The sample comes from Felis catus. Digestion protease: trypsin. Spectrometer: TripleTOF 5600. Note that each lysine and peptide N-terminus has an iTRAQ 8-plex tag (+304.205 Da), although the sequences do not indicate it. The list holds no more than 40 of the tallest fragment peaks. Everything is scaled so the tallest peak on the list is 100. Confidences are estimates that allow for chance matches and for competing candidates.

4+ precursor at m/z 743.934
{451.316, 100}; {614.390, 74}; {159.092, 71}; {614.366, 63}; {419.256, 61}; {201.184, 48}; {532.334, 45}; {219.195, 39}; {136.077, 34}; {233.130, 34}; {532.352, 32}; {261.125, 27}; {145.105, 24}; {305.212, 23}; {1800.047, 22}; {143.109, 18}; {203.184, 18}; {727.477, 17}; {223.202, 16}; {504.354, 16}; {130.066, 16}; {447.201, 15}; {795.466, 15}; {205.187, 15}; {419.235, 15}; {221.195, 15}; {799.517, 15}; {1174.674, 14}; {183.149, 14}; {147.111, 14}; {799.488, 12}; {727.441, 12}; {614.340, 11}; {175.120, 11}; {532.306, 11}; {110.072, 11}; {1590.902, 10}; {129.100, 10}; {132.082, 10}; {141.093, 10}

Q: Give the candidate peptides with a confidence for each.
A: NLPLGWDGKPIPYWLYK (confidence 0.99)

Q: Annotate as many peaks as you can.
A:
m/z 451.316: y1
m/z 614.390: y2
m/z 159.092: imm. W
m/z 419.256: b1
m/z 532.334: b2
m/z 136.077: imm. Y
m/z 233.130: PY-CO internal
m/z 261.125: PY internal
m/z 305.212: whole tag
m/z 1800.047: b11
m/z 727.477: y3
m/z 504.354: a2
m/z 447.201: PYW internal
m/z 795.466: b9 2+
m/z 799.488: b5

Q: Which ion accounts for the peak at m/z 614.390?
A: The signal at m/z 614.390 is annotated y2: the last 2 residues (YK), charge 1+.